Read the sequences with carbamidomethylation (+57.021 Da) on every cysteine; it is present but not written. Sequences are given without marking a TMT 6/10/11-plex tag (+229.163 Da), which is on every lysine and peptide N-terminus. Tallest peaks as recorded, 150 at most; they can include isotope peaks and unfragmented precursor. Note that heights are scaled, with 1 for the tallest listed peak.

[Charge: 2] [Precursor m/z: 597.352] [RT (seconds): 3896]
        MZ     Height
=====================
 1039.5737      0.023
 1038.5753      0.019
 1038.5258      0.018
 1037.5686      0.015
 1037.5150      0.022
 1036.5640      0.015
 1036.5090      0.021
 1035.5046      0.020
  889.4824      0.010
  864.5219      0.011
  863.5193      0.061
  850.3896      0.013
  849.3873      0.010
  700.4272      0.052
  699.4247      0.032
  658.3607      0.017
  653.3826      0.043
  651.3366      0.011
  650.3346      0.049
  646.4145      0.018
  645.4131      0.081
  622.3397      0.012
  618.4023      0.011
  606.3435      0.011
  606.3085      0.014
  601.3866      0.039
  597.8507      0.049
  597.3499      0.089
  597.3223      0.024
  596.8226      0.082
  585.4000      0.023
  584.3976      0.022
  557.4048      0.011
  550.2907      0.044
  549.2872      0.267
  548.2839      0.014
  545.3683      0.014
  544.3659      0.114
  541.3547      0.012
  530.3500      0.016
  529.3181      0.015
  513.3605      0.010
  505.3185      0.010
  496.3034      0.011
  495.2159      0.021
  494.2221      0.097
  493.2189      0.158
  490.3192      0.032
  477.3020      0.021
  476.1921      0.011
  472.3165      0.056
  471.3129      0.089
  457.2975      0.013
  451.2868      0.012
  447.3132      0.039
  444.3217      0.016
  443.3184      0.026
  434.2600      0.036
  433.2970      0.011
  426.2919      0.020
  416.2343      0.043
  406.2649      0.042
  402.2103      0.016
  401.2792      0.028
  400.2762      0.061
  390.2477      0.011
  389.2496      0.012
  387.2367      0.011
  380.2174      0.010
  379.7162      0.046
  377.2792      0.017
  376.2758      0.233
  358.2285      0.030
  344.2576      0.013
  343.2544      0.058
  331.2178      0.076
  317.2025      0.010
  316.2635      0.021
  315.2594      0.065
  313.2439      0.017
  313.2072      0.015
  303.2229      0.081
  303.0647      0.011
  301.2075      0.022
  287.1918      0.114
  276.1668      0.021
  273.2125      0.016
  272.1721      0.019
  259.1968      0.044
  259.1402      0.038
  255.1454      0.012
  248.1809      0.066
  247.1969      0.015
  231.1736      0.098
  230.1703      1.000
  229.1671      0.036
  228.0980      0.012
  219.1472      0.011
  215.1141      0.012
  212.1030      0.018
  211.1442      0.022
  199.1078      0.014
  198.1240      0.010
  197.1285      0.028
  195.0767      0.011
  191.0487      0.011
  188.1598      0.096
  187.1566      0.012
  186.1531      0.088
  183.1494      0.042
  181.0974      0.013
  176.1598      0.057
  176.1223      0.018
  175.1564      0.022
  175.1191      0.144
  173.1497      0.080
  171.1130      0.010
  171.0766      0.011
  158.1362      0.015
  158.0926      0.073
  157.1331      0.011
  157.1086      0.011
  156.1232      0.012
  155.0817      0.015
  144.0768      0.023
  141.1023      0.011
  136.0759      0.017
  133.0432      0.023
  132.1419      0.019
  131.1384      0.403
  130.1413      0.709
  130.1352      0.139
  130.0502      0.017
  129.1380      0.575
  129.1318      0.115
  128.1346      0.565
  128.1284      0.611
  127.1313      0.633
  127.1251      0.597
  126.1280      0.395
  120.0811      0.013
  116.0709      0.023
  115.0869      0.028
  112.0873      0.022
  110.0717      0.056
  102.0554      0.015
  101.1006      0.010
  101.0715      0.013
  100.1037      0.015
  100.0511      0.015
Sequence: GFDTPAK
Estimated confidence: firm
Next best: none
PTMs: only the fixed ones
Formula: C49[13C]8H90N10[15N]2O15
Explained intensity: 68%
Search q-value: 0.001
Order not fixed by the main ion series: none
Marked peaks:
y1 376.28
y2 447.31
y3 544.37
y4 645.41
b1 287.19
b2 434.26
b3 549.29
b4 650.33
a1 259.20
a2 406.26
a4 622.34
prec^2 597.35
imm. F 120.08
tag ion 230.17
reporter ion 126.13
reporter ion 127.13
reporter ion 127.13
reporter ion 128.13
reporter ion 128.13
reporter ion 129.13
reporter ion 129.14
reporter ion 130.14
reporter ion 130.14
reporter ion 131.14
reporter ion+i 132.14
tag ion+i 231.17
y1+i 377.28
y3+i 545.37
b3+i 550.29
prec^2+i 597.85
y4+i 646.41
b4+i 651.34

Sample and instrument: The biological source of the sample is Emiliania huxleyi. Peptides were produced with trypsin as the protease. Instrument and fragmentation method: Q Exactive HF, HCD.